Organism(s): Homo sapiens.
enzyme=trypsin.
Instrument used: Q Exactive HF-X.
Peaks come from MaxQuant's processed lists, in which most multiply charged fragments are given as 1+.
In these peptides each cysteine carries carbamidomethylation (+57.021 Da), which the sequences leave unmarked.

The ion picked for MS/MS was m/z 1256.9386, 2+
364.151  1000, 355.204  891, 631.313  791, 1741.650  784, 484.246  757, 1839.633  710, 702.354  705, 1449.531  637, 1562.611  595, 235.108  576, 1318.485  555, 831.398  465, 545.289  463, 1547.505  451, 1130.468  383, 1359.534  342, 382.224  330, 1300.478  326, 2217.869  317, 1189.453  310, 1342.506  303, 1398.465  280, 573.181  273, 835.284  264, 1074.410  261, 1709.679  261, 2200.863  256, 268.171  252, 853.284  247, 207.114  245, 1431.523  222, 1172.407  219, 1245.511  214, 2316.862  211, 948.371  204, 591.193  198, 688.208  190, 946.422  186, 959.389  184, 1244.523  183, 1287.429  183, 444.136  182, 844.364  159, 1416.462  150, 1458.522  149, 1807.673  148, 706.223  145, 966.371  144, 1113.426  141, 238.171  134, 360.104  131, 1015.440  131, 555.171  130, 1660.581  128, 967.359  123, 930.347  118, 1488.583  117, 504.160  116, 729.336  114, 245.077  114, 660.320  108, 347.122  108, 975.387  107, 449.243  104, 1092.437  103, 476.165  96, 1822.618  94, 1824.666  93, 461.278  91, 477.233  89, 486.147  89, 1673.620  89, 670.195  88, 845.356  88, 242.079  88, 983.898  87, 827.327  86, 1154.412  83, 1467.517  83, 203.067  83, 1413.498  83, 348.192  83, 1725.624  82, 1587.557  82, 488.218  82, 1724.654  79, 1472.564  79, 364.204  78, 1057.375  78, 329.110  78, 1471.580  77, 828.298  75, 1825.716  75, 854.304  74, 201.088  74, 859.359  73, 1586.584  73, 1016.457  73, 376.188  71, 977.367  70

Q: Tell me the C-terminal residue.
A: Lysine (K)

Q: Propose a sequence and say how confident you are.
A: {"DSGSDEDFLMEDDDDS[+79.9663]DYGSSK[+4.0251]": 0.99}

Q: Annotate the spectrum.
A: 238.171 [y2] | 382.224 [y4] | 545.289 [y5] | 660.320 [y6] | 827.327 [y7] | 1057.375 [y9] | 1172.407 [y10] | 1287.429 [y11] | 1416.462 [y12] | 1547.505 [y13] | 1660.581 [y14] | 1807.673 [y15] | 203.067 [b2] | 347.122 [b4] | 591.193 [b6] | 706.223 [b7] | 853.284 [b8] | 966.371 [b9] | 729.336 [y7-H3PO4] | 844.364 [y8-H3PO4] | 959.389 [y9-H3PO4] | 1074.410 [y10-H3PO4] | 1154.412 [y10-H2O] | 1189.453 [y11-H3PO4] | 1318.485 [y12-H3PO4] | 1398.465 [y12-H2O] | 1449.531 [y13-H3PO4] | 1562.611 [y14-H3PO4] | 1709.679 [y15-H3PO4] | 977.367 [y17-H3PO4++] | 242.079 [b3-H2O] | 329.110 [b4-H2O] | 444.136 [b5-H2O] | 573.181 [b6-H2O] | 688.208 [b7-H2O] | 835.284 [b8-H2O] | 948.371 [b9-H2O] | 360.104 [int(DED)] | 376.188 [int(DFL)]

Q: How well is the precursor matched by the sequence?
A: The m/z calculates to 1256.9358, so the error is +2.2 ppm.

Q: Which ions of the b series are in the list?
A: b2, b4, b6, b7, b8 and b9.

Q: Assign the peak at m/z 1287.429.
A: m/z 1287.429 is identified as y11, representing the last 11 residues (DDDDSDYGSSK), charge 1+.

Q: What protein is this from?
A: Nuclear ubiquitous casein and cyclin-dependent kinase substrate 1 (NUCKS1, Q9H1E3), residues 129 to 150.